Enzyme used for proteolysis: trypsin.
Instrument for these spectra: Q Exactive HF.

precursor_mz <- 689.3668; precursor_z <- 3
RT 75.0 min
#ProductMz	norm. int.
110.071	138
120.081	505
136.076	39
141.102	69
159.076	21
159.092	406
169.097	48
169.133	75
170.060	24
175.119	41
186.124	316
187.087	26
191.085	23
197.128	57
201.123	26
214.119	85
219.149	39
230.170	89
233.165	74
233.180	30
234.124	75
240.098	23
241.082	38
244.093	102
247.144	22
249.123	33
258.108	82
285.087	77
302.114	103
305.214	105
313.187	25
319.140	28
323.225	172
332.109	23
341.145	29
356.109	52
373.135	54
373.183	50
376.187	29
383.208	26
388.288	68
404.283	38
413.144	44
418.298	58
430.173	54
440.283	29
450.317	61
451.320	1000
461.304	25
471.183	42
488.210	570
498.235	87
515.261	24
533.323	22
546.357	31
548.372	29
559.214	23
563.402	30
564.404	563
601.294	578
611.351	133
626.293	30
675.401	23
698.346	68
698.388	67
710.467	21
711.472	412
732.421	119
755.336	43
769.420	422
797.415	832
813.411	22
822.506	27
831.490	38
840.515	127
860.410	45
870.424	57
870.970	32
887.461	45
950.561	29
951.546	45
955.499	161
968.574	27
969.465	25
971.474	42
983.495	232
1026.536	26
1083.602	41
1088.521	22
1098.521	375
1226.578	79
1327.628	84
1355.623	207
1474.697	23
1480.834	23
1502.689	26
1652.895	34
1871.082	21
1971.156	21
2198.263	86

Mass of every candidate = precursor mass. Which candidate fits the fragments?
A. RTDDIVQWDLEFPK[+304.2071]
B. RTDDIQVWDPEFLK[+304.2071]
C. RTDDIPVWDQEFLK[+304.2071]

The peptide is RTDDIPVWDQEFLK[+304.2071] (C). Matching the b and y ions to the spectrum gives 6 for A, 11 for B and 17 for C.

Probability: 0.99
Peaks accounted for: 120.081 [imm(F)], 159.092 [imm(W)], 169.133 [int. PV-CO], 197.128 [int. PV], 240.098 [int. QE-H2O], 244.093 [int. DQ], 258.108 [int. QE], 302.114 [int. WD], 305.214 [cleaved tag], 332.109 [int. TDD], 373.135 [int. DQE], 373.183 [b3], 383.208 [int. PVW], 430.173 [int. WDQ], 451.320 [y1], 471.183 [b4-NH3], 488.210 [b4], 498.235 [int. PVWD], 559.214 [int. WDQE], 564.404 [y2], 601.294 [b5], 626.293 [int. PVWDQ], 698.346 [b6], 711.472 [y3], 755.336 [int. PVWDQE], 769.420 [a7], 797.415 [b7], 822.506 [y4-H2O], 840.515 [y4], 950.561 [y5-H2O], 951.546 [y5-NH3], 955.499 [y13^2], 968.574 [y5], 983.495 [b8], 1083.602 [y6], 1098.521 [b9], 1226.578 [b10], 1327.628 [a11], 1355.623 [b11], 1474.697 [a12], 1502.689 [b12]